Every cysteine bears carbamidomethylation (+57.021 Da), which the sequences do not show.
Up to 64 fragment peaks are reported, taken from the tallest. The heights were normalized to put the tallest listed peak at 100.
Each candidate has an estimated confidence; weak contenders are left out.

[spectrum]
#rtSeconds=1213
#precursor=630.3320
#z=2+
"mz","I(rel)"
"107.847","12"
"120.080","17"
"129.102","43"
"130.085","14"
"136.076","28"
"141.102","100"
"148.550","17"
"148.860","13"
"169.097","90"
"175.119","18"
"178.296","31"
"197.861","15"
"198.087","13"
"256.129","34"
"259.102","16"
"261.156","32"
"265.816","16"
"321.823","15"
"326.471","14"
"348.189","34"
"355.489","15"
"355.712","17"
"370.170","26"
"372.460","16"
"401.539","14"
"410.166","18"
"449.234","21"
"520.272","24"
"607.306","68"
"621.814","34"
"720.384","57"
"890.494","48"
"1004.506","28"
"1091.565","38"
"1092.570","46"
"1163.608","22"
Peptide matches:
1. PASNGLISATSGGK, firm, 99%
Modified residues: none; Molecular formula: C52H90N16O20; Theoretical neutral mass: 1258.6517 Da; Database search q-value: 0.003; Organism: Xenopus laevis; Precursor neutral mass: 1258.649 Da; Order not shown by the fragments: P1-A2, G5-L6, G12-K14
Peaks accounted for:
m/z 141.102: a2
m/z 169.097: b2
m/z 607.306: y7
m/z 720.384: y8
m/z 890.494: y10
m/z 1092.570: y12 isotope
m/z 129.102: y1-H2O
m/z 1091.565: y12
m/z 256.129: b3
m/z 348.189: y4
m/z 621.814: precursor-NH3²⁺
m/z 261.156: y3
m/z 370.170: b4
m/z 520.272: y6
m/z 449.234: y5
m/z 410.166: b5-NH3
m/z 259.102: internal SNG
m/z 130.085: y1-NH3

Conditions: Derived from Xenopus laevis. Sample conditions: material: egg extract replicating chromatin; fraction: band 04. Digestion enzyme: trypsin. Acquisition was done on Orbitrap Fusion Lumos.